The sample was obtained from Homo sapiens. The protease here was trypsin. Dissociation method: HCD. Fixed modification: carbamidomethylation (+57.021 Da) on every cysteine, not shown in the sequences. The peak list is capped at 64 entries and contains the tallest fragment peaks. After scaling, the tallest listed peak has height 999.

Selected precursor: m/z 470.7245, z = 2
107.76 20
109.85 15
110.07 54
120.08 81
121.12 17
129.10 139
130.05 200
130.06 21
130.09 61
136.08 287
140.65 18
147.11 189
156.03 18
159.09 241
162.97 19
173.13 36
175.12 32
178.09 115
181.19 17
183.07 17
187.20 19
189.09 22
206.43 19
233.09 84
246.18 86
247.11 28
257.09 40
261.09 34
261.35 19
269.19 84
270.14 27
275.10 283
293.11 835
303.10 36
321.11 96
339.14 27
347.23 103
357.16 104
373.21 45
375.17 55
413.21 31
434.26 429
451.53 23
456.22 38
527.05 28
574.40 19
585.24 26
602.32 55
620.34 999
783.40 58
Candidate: (ac)-DYWSTVK (prob. 99%)
Modifications: acetylation on the N-terminus
Molecular formula: C44H61N9O14
Monoisotopic mass: 939.4338 Da
Intensity explained: 75%
Backbone bonds with an ion: 6 of 6
Source protein: Apolipoprotein C-III (APOC3, P02656)
Precursor neutral mass: 939.434 Da
Peak annotations: 147.11 y1; 246.18 y2; 347.23 y3; 434.26 y4; 620.34 y5; 783.40 y6; 321.11 b2; 129.10 y1-H2O; 130.09 y1-NH3; 602.32 y5-H2O; 303.10 b2-H2O; 130.05 a1; 293.11 a2; 189.09 int. ST; 357.16 int. WST-H2O; 375.17 int. WST; 136.08 imm(Y); 159.09 imm(W)